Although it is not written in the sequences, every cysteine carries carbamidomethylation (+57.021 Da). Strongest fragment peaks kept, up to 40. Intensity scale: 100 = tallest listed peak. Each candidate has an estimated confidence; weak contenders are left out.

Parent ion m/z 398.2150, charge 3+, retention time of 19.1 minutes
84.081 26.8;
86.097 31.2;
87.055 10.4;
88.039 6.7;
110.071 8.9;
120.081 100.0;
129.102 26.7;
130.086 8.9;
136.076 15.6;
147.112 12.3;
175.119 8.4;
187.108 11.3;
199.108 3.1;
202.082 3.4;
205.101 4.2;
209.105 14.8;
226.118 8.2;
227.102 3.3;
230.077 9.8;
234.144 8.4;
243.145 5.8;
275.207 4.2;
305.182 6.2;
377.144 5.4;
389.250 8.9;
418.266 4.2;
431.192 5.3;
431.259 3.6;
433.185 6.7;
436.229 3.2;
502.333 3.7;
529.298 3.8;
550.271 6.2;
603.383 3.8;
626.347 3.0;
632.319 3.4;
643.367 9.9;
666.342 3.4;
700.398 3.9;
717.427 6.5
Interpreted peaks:
* 147.112 = y1
* 275.207 = y2
* 389.250 = y3
* 502.333 = y4
* 603.383 = y5
* 717.427 = y6
* 377.144 = b3
* 129.102 = y1-18
* 130.086 = y1-17
* 700.398 = y6-17
* 202.082 = ND-28 internal
* 230.077 = ND internal
* 243.145 = NK internal
* 84.081 = imm. K-17
* 86.097 = imm. L/I
* 87.055 = imm. N
* 88.039 = imm. D
* 120.081 = imm. F
Top hit: FNDVNTINKK (99%)
Modifications: none; Precursor mass error: -1.4 ppm; Backbone bonds with an ion: 7 of 9; Observed mass: 1191.623 Da
Likely interfering peptide: AHLNNPEIASK [z=3] - b2 209.105, y2 234.144, y3 305.182, y4 418.266, b4 436.229, b5 550.271

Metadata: The material is from Schistosoma mansoni. Sample details: material: male head; time: adult, 45 days after mouse infection; sex: male. Digest: trypsin.